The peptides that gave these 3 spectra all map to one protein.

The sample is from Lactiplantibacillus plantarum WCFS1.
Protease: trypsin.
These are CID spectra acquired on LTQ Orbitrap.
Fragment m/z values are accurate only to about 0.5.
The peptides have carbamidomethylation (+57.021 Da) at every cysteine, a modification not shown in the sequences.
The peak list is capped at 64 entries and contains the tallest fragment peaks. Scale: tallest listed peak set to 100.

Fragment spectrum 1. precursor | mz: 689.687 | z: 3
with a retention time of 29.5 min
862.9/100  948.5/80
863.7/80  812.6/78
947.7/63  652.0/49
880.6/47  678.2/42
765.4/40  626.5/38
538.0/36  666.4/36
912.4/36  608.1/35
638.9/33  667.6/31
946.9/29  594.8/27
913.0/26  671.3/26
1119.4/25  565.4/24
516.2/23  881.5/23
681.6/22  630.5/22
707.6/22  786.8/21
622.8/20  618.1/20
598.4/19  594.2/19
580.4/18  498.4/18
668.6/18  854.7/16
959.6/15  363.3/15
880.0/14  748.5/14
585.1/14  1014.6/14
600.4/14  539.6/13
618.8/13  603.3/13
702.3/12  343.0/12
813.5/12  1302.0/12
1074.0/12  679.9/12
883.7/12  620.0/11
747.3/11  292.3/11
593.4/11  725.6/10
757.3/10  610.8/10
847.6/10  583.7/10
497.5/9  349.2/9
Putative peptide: TAAVTDDSGKQIDVTNYLR
Match confidence: 99%
Matched peaks: y8++ at 497.5; b11++ at 538.0; y4 at 565.4; b13++ at 652.0; y5 at 666.4; y6-NH3 at 748.5; y6 at 765.4; y14++ at 812.6; y15++ at 862.9; y7 at 880.6; y7 isotope at 881.5; y16++ at 912.4; b18++ at 946.9

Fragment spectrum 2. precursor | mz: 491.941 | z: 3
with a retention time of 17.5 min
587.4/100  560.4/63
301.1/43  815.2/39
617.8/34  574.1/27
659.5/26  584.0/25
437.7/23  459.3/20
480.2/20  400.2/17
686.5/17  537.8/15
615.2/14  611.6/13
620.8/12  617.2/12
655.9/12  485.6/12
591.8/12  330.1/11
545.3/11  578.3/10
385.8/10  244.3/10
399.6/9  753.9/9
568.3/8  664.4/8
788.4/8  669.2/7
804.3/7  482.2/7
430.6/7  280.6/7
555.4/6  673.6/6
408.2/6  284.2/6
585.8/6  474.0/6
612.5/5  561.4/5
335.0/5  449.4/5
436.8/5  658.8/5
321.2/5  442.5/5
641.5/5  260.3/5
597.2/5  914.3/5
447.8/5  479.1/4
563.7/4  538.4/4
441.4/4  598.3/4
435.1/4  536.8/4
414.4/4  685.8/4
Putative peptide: YHVSQAEVTAKLK
Match confidence: 99%
Matched peaks: b4++ at 244.3; y2 at 260.3; b2 at 301.1; y6++ or y9+++ at 330.1; y7-H2O++ at 385.8; b3 at 400.2; b7++ at 408.2; y4-H2O at 441.4; y4 at 459.3; y10++ at 537.8; y5 at 560.4; y5 isotope at 561.4; y11++ at 587.4; b5 at 615.2; y6-H2O at 641.5; y6 at 659.5; b12++ at 664.4; b7 at 815.2

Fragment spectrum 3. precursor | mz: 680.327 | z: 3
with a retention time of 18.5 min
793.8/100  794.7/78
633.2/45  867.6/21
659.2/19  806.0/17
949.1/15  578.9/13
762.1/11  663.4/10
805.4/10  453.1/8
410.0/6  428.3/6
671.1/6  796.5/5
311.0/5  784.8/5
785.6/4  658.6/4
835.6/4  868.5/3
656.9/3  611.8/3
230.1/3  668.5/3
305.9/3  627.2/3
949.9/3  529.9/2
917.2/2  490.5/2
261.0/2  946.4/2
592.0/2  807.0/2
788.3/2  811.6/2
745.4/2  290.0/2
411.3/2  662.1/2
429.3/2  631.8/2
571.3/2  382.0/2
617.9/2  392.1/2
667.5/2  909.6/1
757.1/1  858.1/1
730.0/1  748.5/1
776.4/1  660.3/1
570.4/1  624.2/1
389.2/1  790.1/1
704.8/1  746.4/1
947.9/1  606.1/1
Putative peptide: AAYM(ox)PM(ox)TTVQHIATTNEK
Match confidence: 95%
Matched peaks: b4 at 453.1; y15+++ at 578.9; y16+++ at 633.2; y6 at 663.4; y14++ at 793.8; y15++ at 867.6; y16++ at 949.1

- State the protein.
  Foldase protein PrsA 2 (prsA2, Q88T16).

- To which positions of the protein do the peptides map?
  YHVSQAEVTAKLK (68-80), AAYMPMTTVQHIATTNEK (134-151), TAAVTDDSGKQIDVTNYLR (244-262).

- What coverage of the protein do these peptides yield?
  50 of the 309 residues, or 16%.